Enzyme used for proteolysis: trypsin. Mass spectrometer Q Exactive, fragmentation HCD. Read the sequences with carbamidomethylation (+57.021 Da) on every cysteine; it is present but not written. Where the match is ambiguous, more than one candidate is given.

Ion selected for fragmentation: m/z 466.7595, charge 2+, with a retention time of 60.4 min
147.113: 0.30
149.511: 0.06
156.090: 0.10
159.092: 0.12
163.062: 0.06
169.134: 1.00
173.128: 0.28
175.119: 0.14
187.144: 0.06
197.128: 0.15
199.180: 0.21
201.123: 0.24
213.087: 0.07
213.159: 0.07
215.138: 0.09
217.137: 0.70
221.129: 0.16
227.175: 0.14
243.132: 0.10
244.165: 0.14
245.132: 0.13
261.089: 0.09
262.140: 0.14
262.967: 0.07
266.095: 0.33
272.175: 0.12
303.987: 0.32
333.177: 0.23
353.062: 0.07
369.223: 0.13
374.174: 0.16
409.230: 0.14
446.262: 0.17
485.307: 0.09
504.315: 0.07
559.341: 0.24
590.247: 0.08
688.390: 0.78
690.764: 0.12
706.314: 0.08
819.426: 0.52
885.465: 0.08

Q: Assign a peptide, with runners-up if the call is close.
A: LMEILADK
Match confidence: confident, 99%
Alternatives: none

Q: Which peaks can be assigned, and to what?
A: {"147.113": "y1", "199.180": "IL-28 internal", "215.138": "EI-28 internal", "217.137": "a2", "227.175": "IL internal", "243.132": "EI internal", "245.132": "b2", "261.089": "ME internal", "262.140": "y2", "333.177": "y3", "374.174": "b3", "446.262": "y4", "559.341": "y5", "688.390": "y6", "819.426": "y7"}

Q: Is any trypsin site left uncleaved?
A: Zero.

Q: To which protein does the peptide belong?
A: Ribosome binding protein 1 (RRBP1, F1MDC1), residues 822 to 829.

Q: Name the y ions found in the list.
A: y1, y2, y3, y4, y5, y6 and y7.